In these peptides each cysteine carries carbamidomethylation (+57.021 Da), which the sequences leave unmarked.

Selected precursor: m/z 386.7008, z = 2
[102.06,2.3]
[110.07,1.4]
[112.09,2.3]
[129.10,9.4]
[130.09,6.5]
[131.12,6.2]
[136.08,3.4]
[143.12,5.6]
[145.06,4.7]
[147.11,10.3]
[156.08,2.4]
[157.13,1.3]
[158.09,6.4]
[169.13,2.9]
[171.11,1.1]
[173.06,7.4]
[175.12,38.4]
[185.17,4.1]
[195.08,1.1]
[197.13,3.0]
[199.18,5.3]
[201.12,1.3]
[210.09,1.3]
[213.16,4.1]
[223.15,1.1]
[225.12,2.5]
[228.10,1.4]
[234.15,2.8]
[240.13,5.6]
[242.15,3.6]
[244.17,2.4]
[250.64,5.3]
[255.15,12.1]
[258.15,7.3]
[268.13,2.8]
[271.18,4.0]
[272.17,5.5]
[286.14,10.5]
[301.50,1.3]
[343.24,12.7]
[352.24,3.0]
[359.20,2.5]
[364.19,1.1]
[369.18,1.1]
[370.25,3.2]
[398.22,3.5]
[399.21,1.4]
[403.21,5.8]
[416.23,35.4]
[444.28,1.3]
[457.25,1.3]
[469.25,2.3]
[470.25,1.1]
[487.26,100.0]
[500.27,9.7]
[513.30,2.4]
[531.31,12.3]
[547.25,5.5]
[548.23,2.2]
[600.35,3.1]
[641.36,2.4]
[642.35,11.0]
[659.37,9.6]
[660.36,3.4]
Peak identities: 175.12 (y1 +R), 272.17 (y2 +P), 359.20 (y3 +S), 416.23 (y4 +G), 487.26 (y5 +A), 600.35 (y6 +I), 173.06 (b2 +DG), 286.14 (b3 +I), 158.09 (y1-NH3), 255.15 (y2-NH3), 398.22 (y4-H2O), 469.25 (y5-H2O), 268.13 (b3-H2O), 145.06 (a2), 258.15 (a3), 143.12 (internal GI-CO), 171.11 (internal GI), 242.15 (internal GIA), 112.09 (imm. R-NH3)
Leading candidate: DGIAGSPR, firm
Modified residues: none | Molecular formula: C31H53N11O12 | Bond coverage: 6 of 7 | Protein: WIZ zinc finger (WIZ, A0A8V0XKD4) | Position in protein: 1286-1293 | Taxon: Gallus gallus | Neutral mass: 771.387 Da | Order not fixed by the main ion series: D1-G2

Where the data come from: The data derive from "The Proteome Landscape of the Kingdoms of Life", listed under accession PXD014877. Protein cleavage by trypsin. Instrument: Q Exactive, HCD.